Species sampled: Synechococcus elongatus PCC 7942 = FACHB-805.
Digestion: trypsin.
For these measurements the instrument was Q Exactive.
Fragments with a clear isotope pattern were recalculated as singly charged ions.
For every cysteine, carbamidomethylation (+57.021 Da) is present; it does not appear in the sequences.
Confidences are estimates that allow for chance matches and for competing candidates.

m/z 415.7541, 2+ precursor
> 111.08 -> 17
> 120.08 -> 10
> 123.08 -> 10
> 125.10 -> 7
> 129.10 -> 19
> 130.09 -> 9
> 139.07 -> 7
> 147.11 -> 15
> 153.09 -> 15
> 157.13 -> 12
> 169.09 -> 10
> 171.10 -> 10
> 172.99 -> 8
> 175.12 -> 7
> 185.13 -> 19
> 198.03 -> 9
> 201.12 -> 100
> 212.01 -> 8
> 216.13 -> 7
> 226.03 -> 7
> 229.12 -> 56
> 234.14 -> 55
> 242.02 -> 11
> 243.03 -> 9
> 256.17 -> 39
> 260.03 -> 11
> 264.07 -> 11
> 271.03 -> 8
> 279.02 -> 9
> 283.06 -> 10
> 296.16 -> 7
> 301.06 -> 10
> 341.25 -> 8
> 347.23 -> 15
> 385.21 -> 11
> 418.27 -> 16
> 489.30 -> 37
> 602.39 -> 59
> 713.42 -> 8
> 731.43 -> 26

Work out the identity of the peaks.
129.10 (y1-H2O) | 130.09 (y1-NH3) | 147.11 (y1) | 157.13 (int(IA-CO)) | 185.13 (int(IA)) | 201.12 (a2) | 216.13 (y2-H2O) | 229.12 (b2) | 234.14 (y2) | 256.17 (int(IAA)) | 347.23 (y3) | 385.21 (int(EIAA)) | 418.27 (y4) | 489.30 (y5) | 602.39 (y6) | 713.42 (y7-H2O) | 731.43 (y7)

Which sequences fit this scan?
VEIAAISK
Estimated confidence: 0.99
Not ruled out: -

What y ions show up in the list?
y1, y2, y3, y4, y5, y6 and y7.